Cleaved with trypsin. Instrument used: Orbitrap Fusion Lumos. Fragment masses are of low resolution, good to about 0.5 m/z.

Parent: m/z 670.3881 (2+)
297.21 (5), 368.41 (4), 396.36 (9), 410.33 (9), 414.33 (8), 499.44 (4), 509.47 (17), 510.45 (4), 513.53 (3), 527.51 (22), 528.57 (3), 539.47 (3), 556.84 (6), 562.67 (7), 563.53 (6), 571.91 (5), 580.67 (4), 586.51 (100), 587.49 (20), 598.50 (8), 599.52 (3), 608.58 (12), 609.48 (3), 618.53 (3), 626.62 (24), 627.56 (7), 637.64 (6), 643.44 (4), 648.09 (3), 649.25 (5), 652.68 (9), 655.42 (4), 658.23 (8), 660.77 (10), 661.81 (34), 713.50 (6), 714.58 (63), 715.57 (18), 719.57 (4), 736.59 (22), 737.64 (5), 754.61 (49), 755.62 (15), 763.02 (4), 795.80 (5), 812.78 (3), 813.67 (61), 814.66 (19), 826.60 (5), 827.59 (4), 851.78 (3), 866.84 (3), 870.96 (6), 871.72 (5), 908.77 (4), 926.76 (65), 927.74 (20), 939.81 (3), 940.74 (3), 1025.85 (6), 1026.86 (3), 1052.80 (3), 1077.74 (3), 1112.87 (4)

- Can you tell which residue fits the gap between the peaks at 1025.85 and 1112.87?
  gap=87.02; residue=serine (S); residue mass=87.03

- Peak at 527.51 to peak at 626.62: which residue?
  Spacing 99.11 -> valine (V), residue mass 99.07.

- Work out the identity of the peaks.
  586.51 is y6 | 714.58 is y7 +Q | 813.67 is y8 +V | 926.76 is y9 +I | 1025.85 is y10 +V | 513.53 is y10++ | 1112.87 is y11 +S | 414.33 is b5 | 527.51 is b6 +I | 626.62 is b7 +V | 754.61 is b8 +Q | 851.78 is b9 +P | 1052.80 is b12 +GGS | 396.36 is b5-H2O | 509.47 is b6-H2O | 608.58 is b7-H2O | 736.59 is b8-H2O | 499.44 is a6 | 661.81 is parent-H2O++ | 510.45 is b6-H2O isotope | 528.57 is b6 isotope | 587.49 is y6 isotope | 609.48 is b7-H2O isotope | 627.56 is b7 isotope | 715.57 is y7 isotope | 755.62 is b8 isotope | 814.66 is y8 isotope | 927.74 is y9 isotope | 1026.86 is y10 isotope

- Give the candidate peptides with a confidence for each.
  1) AGVSVIVQPGGSIR (0.99)

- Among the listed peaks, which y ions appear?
  y6, y7, y8, y9, y10 and y11.

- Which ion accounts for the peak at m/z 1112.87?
  m/z 1112.87 = y11; the last 11 residues (SVIVQPGGSIR), charge 1+.

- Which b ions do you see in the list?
  b5, b6, b7, b8, b9 and b12.

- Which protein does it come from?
  MGS-like domain-containing protein (SELMODRAFT_180496, D8SKB9), residues 505 to 518; number of other genes with the same peptide: 1.